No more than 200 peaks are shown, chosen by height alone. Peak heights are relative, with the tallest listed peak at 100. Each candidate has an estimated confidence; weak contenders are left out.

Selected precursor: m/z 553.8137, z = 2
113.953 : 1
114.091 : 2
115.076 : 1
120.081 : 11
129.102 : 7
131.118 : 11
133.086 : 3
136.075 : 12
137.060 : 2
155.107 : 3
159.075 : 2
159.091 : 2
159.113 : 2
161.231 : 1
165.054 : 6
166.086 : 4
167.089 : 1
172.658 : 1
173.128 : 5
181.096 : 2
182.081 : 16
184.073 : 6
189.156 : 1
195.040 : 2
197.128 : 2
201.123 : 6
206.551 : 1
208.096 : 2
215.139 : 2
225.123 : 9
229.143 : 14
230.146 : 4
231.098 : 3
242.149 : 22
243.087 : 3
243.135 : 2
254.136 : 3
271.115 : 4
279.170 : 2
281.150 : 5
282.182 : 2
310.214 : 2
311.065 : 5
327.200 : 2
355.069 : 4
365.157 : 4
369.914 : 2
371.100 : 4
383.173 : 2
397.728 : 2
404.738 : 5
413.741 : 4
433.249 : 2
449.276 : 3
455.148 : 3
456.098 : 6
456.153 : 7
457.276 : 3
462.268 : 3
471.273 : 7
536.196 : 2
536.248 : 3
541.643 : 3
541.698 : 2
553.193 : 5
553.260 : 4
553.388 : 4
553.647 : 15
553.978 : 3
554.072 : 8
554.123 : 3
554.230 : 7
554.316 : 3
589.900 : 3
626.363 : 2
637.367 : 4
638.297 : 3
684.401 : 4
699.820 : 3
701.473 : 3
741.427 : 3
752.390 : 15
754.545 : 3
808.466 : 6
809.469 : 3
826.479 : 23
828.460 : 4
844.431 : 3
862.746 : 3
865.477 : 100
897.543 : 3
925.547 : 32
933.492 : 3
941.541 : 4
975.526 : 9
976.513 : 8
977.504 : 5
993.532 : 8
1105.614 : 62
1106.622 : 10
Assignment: LQLDRISVY
Posterior probability: 99%
Modifications: none | Formula: C50H83N13O15 | Calculated mass: 1105.6132 Da | Precursor error: -0.3 ppm | Matched intensity: 47% | Cleavages seen: 7 of 8 | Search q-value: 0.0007 | Precursor neutral mass: 1105.613 Da
Assignments:
mz,ion
136.075,Y immonium
173.128,internal IS-CO
182.081,y1
201.123,internal IS
225.123,b2-NH3
242.149,b2
281.150,y2
404.738,b7-H2O++
413.741,b7++
626.363,b5
637.367,y5
752.390,y6
808.466,b7-H2O
809.469,b7-H2O isotope
826.479,b7
865.477,y7
925.547,b8
975.526,y8-H2O
976.513,y8-NH3
993.532,y8
1106.622,precursor

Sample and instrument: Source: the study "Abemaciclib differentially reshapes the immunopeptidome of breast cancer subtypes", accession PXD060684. The sample was sourced from Homo sapiens. Sample details: strain: CAMA-1; material: cell line; health: breast adenocarcinoma (HR+); treatment: abemaciclib. Digestion: none; peptides measured without protease treatment. Spectra were acquired on LTQ FT.